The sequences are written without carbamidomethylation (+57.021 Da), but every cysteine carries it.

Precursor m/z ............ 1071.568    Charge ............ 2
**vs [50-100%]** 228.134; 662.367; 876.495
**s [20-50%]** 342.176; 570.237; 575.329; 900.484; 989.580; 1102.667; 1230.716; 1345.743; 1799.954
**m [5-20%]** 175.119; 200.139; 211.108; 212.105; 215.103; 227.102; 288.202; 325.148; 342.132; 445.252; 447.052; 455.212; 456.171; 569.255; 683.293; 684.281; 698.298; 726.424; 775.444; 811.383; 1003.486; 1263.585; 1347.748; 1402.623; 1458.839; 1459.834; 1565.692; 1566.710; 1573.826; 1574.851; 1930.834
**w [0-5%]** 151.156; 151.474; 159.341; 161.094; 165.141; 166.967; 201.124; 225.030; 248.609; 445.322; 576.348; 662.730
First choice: NLNPEDIDQLITISGMVIR at M+1
Estimated probability: 90%
PTMs: none
Elemental formula: C92H157N25O31S
Calculated mass: 2140.1198 Da
Matched intensity: 79%
Source protein: DNA replication licensing factor MCM4 (MCM4, P33991)
Residues: 273-291
Precursor neutral mass: 2141.121 Da (M+1 peak)
Order not fixed by the main ion series: N1-L2, P4-D6, G15-V17
Fragment ions:
m/z 228.134: b2
m/z 876.495: y8
m/z 662.367: y6
m/z 1799.954: y16
m/z 989.580: y9
m/z 1345.743: y12
m/z 342.176: b3
m/z 1102.667: y10
m/z 1230.716: y11
m/z 570.237: internal-PEDID
m/z 900.484: y16++
m/z 575.329: y5
m/z 775.444: y7
m/z 200.139: a2
m/z 175.119: y1
m/z 288.202: y2
m/z 325.148: b3-NH3
m/z 1459.834: y13 M+1
m/z 455.212: internal-PEDI
m/z 227.102: internal-PE
m/z 1458.839: y13
m/z 698.298: internal-PEDIDQ
m/z 211.108: b2-NH3
m/z 683.293: b6
m/z 456.171: internal-NPED
m/z 201.124: internal-IS

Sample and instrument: The sample analysed here came from Homo sapiens. Conditions of this sample: strain: HEK293; material: cells; method: affinity purification LC-MS/MS, Q Exactive. Digestion was done with trypsin. Fragmentation by HCD.